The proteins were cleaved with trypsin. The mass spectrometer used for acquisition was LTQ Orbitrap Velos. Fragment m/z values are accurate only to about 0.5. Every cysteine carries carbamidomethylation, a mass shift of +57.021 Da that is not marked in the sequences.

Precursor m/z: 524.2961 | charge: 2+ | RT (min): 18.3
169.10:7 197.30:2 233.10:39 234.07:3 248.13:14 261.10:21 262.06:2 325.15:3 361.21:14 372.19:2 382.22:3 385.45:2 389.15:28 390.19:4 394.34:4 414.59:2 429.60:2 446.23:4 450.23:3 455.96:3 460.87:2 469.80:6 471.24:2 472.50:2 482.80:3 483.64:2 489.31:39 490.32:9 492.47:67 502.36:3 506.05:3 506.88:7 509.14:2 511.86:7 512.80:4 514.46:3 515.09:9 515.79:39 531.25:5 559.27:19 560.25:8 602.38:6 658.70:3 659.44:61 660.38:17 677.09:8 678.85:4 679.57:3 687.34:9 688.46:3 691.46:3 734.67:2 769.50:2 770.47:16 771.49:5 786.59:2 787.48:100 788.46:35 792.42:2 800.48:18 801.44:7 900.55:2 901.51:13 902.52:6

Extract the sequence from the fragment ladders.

The precursor is at m/z 524.2961, its charge is 2+, and its neutral mass is 1046.578 Da.

y series, C-terminal end first, starting from the mass of water plus a proton (19.018):
y2 248.13: +229.11 = a gap that may be D + N, or K/Q + T (this step gives no order)
y4 489.31: +241.18 = a gap that may be K/Q + L/I (this step gives no order)
y5 602.38: +113.07 = L/I
y6 659.44: +57.06 = G
y7 787.48: +128.04 = K/Q
y8 900.55: +113.07 = L/I
Final y -> MH+: 147.03 = a gap consistent with F, or M(+15.99)

With a proton (1.007) as the starting point, the b ladder from the N-terminus reads:
b2 261.10: +260.09 = a gap that may be E + M, or F + L/I, or L/I + M(+15.99), or P + Y (this step gives no order)
b3 389.15: +128.05 = K/Q
b4 446.23: +57.08 = G
b5 559.27: +113.04 = L/I
b6 687.34: +128.07 = K/Q
b7 800.48: +113.14 = L/I
b8 901.51: +101.03 = T
Remaining mass between the last b ion and MH+ - H2O: 128.06 = K/Q

The steps fix (147.03 Da)L(K/Q)GL(K/Q)LT(K/Q), where a mass stands for residues that they leave open. L stands for leucine or isoleucine, which have the same mass.

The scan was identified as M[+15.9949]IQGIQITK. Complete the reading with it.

- M[+15.9949]: calculated 147.035, observed 147.03
The peptide's calculated mass is 1046.579 Da.

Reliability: high
Fragment annotation:
248.13: y2 +TK
489.31: y4 +QI
602.38: y5 +I
659.44: y6 +G
787.48: y7 +Q
394.34: y7++
900.55: y8 +I
261.10: b2 +M[+15.9949]I
389.15: b3 +Q
446.23: b4 +G
559.27: b5 +I
687.34: b6 +Q
800.48: b7 +I
901.51: b8 +T
471.24: y4-H2O
769.50: y7-H2O
770.47: y7-NH3
372.19: b3-NH3
233.10: a2
531.25: a5
361.21: y3 or a3
515.09: precursor-H2O++
390.19: b3 isotope
490.32: y4 isotope
560.25: b5 isotope
660.38: y6 isotope
688.46: b6 isotope
771.49: y7-NH3 isotope
788.46: y7 isotope
801.44: b7 isotope
902.52: b8 isotope